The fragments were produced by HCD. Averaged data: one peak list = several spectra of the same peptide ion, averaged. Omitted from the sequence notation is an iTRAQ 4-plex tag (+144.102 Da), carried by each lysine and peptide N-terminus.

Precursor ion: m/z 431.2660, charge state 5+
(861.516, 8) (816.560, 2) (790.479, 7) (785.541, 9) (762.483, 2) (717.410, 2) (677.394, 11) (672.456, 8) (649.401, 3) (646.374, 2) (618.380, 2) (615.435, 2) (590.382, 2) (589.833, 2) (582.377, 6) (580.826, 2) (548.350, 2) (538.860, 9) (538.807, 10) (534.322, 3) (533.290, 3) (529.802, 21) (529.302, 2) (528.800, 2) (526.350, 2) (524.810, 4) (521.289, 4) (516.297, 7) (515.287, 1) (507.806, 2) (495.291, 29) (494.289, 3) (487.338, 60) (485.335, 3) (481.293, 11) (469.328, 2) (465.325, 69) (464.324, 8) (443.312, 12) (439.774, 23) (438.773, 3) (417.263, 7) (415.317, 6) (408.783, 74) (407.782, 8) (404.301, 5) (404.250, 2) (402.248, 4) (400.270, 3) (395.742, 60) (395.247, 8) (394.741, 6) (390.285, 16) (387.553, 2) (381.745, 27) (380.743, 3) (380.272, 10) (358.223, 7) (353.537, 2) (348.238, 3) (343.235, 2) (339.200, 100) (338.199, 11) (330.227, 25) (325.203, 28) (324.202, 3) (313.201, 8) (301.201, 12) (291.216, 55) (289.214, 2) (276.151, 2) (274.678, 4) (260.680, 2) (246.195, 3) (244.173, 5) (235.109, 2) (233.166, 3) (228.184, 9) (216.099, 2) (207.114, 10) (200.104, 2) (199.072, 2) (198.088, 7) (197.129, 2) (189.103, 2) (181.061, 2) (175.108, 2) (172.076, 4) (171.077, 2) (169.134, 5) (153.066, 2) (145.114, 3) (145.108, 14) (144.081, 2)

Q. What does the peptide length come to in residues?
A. Length: 14 residues.

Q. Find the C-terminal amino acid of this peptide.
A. Lysine, written K.

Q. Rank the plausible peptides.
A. {"MKEIAQSFLGKPVK": 0.99}

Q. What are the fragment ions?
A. 145.108 -> tag ion; 169.134 -> int. PV-CO; 197.129 -> int. PV; 198.088 -> int. QS-H2O; 200.104 -> int. AQ; 207.114 -> int. SF-CO; 216.099 -> int. QS; 235.109 -> int. SF; 244.173 -> y3^2; 274.678 -> b2^2; 276.151 -> b1; 291.216 -> y1; 330.227 -> int. GK; 339.200 -> b3^2; 380.272 -> y4^2; 390.285 -> y2; 395.742 -> b4^2; 400.270 -> y5-NH3^2; 402.248 -> int. KE; 408.783 -> y5^2; 443.312 -> int. LGK; 465.325 -> y6^2; 469.328 -> y3-H2O; 487.338 -> y3; 495.291 -> b6^2; 526.350 -> int. GKPV; 529.802 -> b7-H2O^2; 538.807 -> b7^2; 538.860 -> y7^2; 548.350 -> b2; 582.377 -> y8^2; 590.382 -> int. FLGK; 649.401 -> a3; 677.394 -> b3; 762.483 -> a4; 790.479 -> b4; 816.560 -> y5; 861.516 -> b5

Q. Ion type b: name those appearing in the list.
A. b1, b2, b3, b4, b5, b6 and b7.

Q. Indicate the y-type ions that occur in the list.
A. y1, y2, y3, y4, y5, y6, y7 and y8.

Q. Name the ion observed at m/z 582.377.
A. The peak at m/z 582.377 belongs to y8^2, i.e. the last 8 residues (SFLGKPVK), charge 2+.